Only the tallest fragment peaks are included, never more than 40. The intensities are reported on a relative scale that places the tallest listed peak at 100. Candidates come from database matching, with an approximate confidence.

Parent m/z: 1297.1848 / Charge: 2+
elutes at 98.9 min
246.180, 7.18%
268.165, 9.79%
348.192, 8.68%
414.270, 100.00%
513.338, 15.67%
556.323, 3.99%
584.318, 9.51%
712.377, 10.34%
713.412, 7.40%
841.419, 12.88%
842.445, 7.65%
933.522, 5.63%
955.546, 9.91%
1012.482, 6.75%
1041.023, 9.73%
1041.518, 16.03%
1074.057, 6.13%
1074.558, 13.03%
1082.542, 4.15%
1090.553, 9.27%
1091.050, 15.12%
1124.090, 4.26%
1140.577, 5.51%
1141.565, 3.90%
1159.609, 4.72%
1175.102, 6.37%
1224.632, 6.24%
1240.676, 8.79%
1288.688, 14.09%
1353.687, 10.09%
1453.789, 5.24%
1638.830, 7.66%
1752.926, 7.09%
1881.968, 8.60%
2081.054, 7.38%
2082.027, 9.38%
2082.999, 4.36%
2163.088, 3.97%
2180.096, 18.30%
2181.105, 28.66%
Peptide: LYAVHQEGNKNVGLDIEAEVPAVK 0.99
Mods: none; Elemental formula: C115H185N31O37; Theoretical neutral mass: 2592.3548 Da; Error: +0.1 ppm; Share of listed intensity explained: 78%; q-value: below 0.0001; Species: Homo sapiens; Measured neutral mass: 2592.355 Da
Assignments: 246.18: y2; 414.27: y4; 513.34: y5; 713.41: y7; 955.55: y9; 1240.68: y12; 1453.79: y14; 1074.06: y20²⁺; 348.19: b3; 584.32: b5; 712.38: b6; 841.42: b7; 1012.48: b9; 1140.58: b10; 1353.69: b12; 1638.83: b15; 1041.02: b19²⁺; 2180.10: b20; 1090.55: b20²⁺; 556.32: a5; 268.17: VPA internal; 1041.52: b19²⁺ isotope; 1074.56: y20²⁺ isotope; 1091.05: b20²⁺ isotope; 2181.11: b20 isotope

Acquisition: Species listed for the study: Homo sapiens and Mus musculus. Digestion of the proteins employed trypsin. Recorded on Q Exactive.